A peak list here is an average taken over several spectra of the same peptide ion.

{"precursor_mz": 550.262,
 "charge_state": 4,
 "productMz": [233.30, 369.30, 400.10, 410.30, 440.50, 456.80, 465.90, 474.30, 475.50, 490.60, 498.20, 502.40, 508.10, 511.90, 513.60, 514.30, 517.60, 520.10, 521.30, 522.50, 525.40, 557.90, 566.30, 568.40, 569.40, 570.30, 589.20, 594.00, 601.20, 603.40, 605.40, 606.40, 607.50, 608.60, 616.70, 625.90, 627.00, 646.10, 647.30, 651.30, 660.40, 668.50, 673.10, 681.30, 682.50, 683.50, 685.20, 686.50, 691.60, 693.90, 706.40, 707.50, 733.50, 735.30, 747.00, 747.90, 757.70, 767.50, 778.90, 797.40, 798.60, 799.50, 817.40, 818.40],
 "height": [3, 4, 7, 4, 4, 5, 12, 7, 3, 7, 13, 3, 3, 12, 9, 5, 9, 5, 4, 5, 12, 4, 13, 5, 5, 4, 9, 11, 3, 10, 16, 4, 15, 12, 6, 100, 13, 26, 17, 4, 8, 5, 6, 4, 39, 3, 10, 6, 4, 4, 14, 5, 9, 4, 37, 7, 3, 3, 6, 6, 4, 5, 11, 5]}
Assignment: RFM[Oxidation]DDHGFLDIETPM[Oxidation]LTK
Reliability: 0.99
Theoretical neutral mass: 2197.0184 Da; Share of listed intensity explained: 42%; Stretches of unproven order: R1-D4, H6-F8, L9-D10, P14-K18
Ion assignments:
ion	m/z
b8²⁺	511.90
b4	566.30
y10²⁺	589.20
y5	605.40
y5 isotope	606.40
b10²⁺	625.90
b5	681.30
b11²⁺	682.50
y6	706.40
y6 isotope	707.50
b12²⁺	747.00
y14²⁺ or y7-H2O	817.40

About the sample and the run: The sample originates from Escherichia coli. Fragmentation used: CID. Fragments were measured at unit resolution, so match them within 0.5 m/z.